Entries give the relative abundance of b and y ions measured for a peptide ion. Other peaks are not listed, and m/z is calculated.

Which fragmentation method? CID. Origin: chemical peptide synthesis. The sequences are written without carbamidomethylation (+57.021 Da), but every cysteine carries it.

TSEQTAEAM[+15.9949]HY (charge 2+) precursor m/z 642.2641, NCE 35
182.081 : 2 y(1)
189.087 : 27 b(2)
318.130 : 81 b(3)
319.140 : 205 y(2)
369.150 : 5 y(6)++
419.674 : 40 y(7)++
446.188 : 215 b(4)
466.175 : 295 y(3)
483.703 : 81 y(8)++
537.213 : 999 y(4)
547.236 : 243 b(5)
548.224 : 379 y(9)++
551.727 : 206 b(10)++
591.740 : 78 y(10)++
618.273 : 253 b(6)
666.255 : 948 y(5)
737.292 : 978 y(6)
747.316 : 242 b(7)
818.353 : 63 b(8)
838.340 : 923 y(7)
965.388 : 68 b(9)
966.399 : 377 y(8)
1095.441 : 164 y(9)
1102.447 : 10 b(10)
1182.473 : 9 y(10)

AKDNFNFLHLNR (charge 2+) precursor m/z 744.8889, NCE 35
289.162 : 166 y(2)
315.166 : 88 b(3)
400.232 : 28 y(6)++
402.246 : 348 y(3)
419.198 : 10 b(7)++
429.209 : 46 b(4)
457.254 : 26 y(7)++
530.788 : 46 y(8)++
539.305 : 999 y(4)
544.270 : 30 b(9)++
576.278 : 97 b(5)
587.809 : 336 y(9)++
645.323 : 803 y(10)++
652.389 : 474 y(5)
690.321 : 123 b(6)
709.370 : 278 y(11)++
799.457 : 418 y(6)
837.389 : 143 b(7)
913.500 : 640 y(7)
950.473 : 373 b(8)
1060.569 : 307 y(8)
1087.532 : 374 b(9)
1174.612 : 357 y(9)
1200.616 : 253 b(10)
1289.639 : 341 y(10)
1314.659 : 134 b(11)
1417.734 : 1 y(11)

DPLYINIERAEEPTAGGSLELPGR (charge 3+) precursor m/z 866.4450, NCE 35
286.164 : 2 y(5)++
326.171 : 44 b(3)
329.193 : 247 y(3)
386.222 : 5 y(7)++
414.732 : 2 y(8)++
442.277 : 221 y(4)
443.243 : 52 y(9)++
478.762 : 9 y(10)++
489.234 : 83 b(4)
529.285 : 6 y(11)++
557.798 : 21 b(9)++
571.320 : 194 y(5)
577.812 : 485 y(12)++
593.317 : 17 b(10)++
602.318 : 52 b(5)
642.333 : 58 y(13)++
657.838 : 143 b(11)++
684.404 : 121 y(6)
706.854 : 11 y(14)++
716.361 : 49 b(6)
722.359 : 326 b(12)++
742.373 : 29 y(15)++
770.886 : 16 b(13)++
771.436 : 126 y(7)
820.424 : 37 y(16)++
821.410 : 85 b(14)++
828.457 : 190 y(8)
829.445 : 124 b(7)
856.928 : 187 b(15)++
885.439 : 686 b(16)++
885.479 : 686 y(9)
913.950 : 56 b(17)++
941.487 : 29 y(18)++
956.516 : 100 y(10)
957.466 : 161 b(18)++
958.488 : 110 b(8)
998.508 : 129 y(19)++
1014.008 : 159 b(19)++
1055.050 : 180 y(20)++
1057.564 : 47 y(11)
1078.529 : 490 b(20)++
1114.589 : 43 b(9)
1135.071 : 999 b(21)++
1154.616 : 248 y(12)
1183.597 : 18 b(22)++
1185.626 : 53 b(10)
1212.108 : 5 b(23)++
1241.651 : 2 y(23)++
1283.659 : 41 y(13)
1314.669 : 145 b(11)
1412.702 : 5 y(14)
1443.711 : 369 b(12)
1483.739 : 7 y(15)
1540.764 : 2 b(13)
1641.812 : 3 b(14)
1712.849 : 9 b(15)
1826.892 : 2 b(17)

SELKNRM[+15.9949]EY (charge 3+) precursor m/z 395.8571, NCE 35
182.081 : 42 y(1)
217.082 : 170 b(2)
229.634 : 1 b(4)++
286.656 : 1 b(5)++
311.124 : 1 y(2)
330.166 : 9 b(3)
364.655 : 6 y(5)++
364.706 : 6 b(6)++
428.703 : 46 y(6)++
438.224 : 9 b(7)++
485.245 : 999 y(7)++
502.745 : 124 b(8)++
549.766 : 52 y(8)++
572.304 : 1 b(5)
614.260 : 1 y(4)
728.303 : 4 y(5)
728.405 : 4 b(6)
856.398 : 1 y(6)

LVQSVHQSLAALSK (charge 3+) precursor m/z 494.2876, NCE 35
147.113 : 1 y(1)
213.160 : 93 b(2)
234.145 : 2 y(2)
245.155 : 2 y(5)++
301.697 : 1 y(6)++
341.218 : 18 b(3)
345.213 : 1 y(7)++
347.229 : 5 y(3)
396.722 : 3 b(7)++
428.250 : 5 b(4)
440.238 : 4 b(8)++
477.772 : 27 y(9)++
489.303 : 13 y(5)
527.306 : 25 y(10)++
527.319 : 25 b(5)
532.298 : 4 b(10)++
567.817 : 2 b(11)++
570.822 : 106 y(11)++
602.387 : 7 y(6)
624.359 : 2 b(12)++
634.852 : 999 y(12)++
664.378 : 5 b(6)
667.875 : 2 b(13)++
684.386 : 42 y(13)++
689.419 : 14 y(7)
817.478 : 5 y(8)
879.468 : 3 b(8)
954.537 : 1 y(9)
992.552 : 1 b(9)

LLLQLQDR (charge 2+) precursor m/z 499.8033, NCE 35
175.119 : 26 y(1)
227.175 : 383 b(2)
290.146 : 90 y(2)
330.177 : 9 y(5)++
340.259 : 114 b(3)
386.719 : 495 y(6)++
418.204 : 259 y(3)
443.261 : 43 y(7)++
468.318 : 128 b(4)
531.289 : 390 y(4)
581.402 : 117 b(5)
659.347 : 462 y(5)
709.461 : 57 b(6)
772.431 : 999 y(6)
824.488 : 34 b(7)
885.515 : 35 y(7)

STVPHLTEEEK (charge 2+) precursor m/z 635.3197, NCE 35
189.087 : 4 b(2)
276.155 : 43 y(2)
288.155 : 6 b(3)
318.148 : 1 y(5)++
318.179 : 1 b(6)++
374.690 : 1 y(6)++
385.208 : 3 b(4)
405.198 : 21 y(3)
433.224 : 1 b(8)++
443.219 : 126 y(7)++
491.746 : 999 y(8)++
497.746 : 1 b(9)++
522.267 : 15 b(5)
534.241 : 18 y(4)
541.280 : 166 y(9)++
562.267 : 1 b(10)++
635.288 : 2 y(5)
635.351 : 2 b(6)
736.399 : 11 b(7)
748.372 : 127 y(6)
865.441 : 26 b(8)
885.431 : 66 y(7)
982.484 : 714 y(8)
994.484 : 93 b(9)
1081.552 : 27 y(9)
1123.527 : 35 b(10)